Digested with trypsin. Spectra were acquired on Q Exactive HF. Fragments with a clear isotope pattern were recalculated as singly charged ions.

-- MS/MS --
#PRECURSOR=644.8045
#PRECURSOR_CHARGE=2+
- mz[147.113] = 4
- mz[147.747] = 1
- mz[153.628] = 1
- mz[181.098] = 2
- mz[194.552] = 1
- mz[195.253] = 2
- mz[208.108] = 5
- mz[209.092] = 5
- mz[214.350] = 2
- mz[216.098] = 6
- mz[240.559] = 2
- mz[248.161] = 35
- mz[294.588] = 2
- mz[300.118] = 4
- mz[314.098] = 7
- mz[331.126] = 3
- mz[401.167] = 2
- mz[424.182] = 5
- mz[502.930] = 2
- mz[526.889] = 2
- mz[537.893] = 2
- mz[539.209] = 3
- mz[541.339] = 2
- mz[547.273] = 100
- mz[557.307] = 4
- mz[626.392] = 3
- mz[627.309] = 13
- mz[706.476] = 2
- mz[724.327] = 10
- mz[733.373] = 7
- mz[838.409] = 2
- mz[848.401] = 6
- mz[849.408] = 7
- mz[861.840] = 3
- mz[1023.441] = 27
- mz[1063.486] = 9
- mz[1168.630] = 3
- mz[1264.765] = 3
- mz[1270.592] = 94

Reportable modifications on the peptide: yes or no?
No modification to report.

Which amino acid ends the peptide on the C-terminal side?
Residue: lysine (K).

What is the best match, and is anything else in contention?
QPSQDSVPSDTK
Confidence: firm, 99%
Lower-ranked matches: none close

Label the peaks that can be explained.
147.113 y1
248.161 y2
547.273 y5
733.373 y7
848.401 y8
1063.486 y10
208.108 b2-18
209.092 b2-17
424.182 b4-17
539.209 b5-17
724.327 b7-18
1023.441 b10-18
216.098 internal-SQ
300.118 internal-PSD
331.126 internal-SQD
401.167 internal-PSDT
849.408 y8 iso1

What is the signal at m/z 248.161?
The signal at m/z 248.161 corresponds to y2, namely the last 2 residues (TK), charge 1+.

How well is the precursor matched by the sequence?
theoretical_mz=644.8044; error=+0.1 ppm.

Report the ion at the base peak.
The m/z 547.273 peak is y5, meaning the last 5 residues (PSDTK), charge 1+.